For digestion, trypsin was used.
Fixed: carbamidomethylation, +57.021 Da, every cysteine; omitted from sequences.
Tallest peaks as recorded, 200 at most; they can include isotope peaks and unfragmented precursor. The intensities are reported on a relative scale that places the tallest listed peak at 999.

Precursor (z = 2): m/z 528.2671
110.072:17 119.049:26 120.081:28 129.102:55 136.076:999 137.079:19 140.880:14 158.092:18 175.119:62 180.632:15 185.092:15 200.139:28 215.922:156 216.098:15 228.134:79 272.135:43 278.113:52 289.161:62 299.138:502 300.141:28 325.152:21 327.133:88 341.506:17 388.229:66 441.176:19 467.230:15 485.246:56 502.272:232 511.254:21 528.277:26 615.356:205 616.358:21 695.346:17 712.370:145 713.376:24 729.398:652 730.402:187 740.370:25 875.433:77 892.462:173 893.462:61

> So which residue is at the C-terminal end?
Arginine (R).

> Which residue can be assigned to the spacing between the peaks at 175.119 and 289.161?
With a residue mass of 114.043, asparagine (N) matches the gap of 114.042.

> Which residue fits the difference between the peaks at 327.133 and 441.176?
That is a gap of 114.043, so it matches asparagine (N) (residue mass 114.043).

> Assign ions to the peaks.
y(1)+: 175.12
y(2)+: 289.16
y(3)+: 388.23
y(4)+: 502.27
y(5)+: 615.36
y(6)+: 729.40
y(7)+: 892.46
b(2)+: 327.13
b(3)+: 441.18
y(1)-NH3+: 158.09
y(2)-NH3+: 272.14
y(4)-NH3+: 485.25
y(6)-NH3+: 712.37
y(7)-NH3+: 875.43
a(2)+: 299.14
internal NL-CO: 200.14
internal NL: 228.13
internal YN: 278.11
immonium Y: 136.08
immonium Y 13C: 137.08
a(2)+ 13C: 300.14
y(5)+ 13C: 616.36
y(6)-NH3+ 13C: 713.38
y(6)+ 13C: 730.40
y(7)+ 13C: 893.46

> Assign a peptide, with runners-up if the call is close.
YYNLNVNR
Probability: 99%

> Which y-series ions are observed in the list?
y1, y2, y3, y4, y5, y6 and y7.